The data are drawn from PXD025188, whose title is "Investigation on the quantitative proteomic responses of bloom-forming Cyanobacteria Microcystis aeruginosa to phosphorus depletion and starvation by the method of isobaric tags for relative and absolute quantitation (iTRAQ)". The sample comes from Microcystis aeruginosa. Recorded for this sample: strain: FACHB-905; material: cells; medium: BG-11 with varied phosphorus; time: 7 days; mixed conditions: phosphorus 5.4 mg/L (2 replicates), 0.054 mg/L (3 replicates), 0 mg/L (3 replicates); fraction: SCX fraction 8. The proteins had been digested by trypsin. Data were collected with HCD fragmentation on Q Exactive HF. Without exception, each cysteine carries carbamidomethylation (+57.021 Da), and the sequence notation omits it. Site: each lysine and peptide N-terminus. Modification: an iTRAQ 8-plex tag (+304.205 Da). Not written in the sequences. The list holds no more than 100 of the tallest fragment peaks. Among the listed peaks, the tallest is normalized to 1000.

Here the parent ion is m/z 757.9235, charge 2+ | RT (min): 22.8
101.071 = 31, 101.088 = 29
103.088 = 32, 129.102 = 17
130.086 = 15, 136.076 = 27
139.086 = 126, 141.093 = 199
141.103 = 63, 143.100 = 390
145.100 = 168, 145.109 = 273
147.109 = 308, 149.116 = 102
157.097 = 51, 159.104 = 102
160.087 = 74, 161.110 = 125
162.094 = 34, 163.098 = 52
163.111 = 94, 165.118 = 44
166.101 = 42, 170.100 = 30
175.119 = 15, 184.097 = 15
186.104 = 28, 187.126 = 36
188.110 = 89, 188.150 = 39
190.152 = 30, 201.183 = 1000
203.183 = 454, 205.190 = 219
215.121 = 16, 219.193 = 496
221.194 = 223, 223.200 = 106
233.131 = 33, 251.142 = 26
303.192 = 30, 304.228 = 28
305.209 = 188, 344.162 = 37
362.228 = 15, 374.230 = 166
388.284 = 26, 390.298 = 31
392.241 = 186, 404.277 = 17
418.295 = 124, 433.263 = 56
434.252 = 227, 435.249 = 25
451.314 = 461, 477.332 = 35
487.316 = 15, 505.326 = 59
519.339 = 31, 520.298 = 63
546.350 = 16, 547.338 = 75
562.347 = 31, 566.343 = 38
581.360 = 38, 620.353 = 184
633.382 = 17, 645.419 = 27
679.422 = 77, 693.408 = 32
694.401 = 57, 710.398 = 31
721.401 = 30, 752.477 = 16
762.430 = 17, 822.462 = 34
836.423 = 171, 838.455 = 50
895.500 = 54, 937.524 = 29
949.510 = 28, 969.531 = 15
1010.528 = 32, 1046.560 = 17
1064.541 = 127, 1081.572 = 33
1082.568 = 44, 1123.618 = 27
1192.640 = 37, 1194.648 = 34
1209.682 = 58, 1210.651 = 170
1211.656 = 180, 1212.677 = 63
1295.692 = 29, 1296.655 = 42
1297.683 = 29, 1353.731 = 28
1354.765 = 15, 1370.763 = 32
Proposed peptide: SLDTDLDK [high]
Formula: C51[13C]14H111N15[15N]2O23
Mass error: -8.2 ppm
Bonds covered: 7 of 7
Source protein: Flavoprotein (MAE_01310, B0JRA8)
Taxon: Microcystis aeruginosa
Matched peaks: {"451.314": "y1", "305.209": "tag ion", "392.241": "b1", "620.353": "b3", "836.423": "b5", "1064.541": "b7", "679.422": "y3", "505.326": "b2", "895.500": "y5", "566.343": "y2", "477.332": "a2", "1010.528": "y6", "693.408": "a4", "721.401": "b4", "949.510": "b6", "1123.618": "y7", "487.316": "b2-H2O"}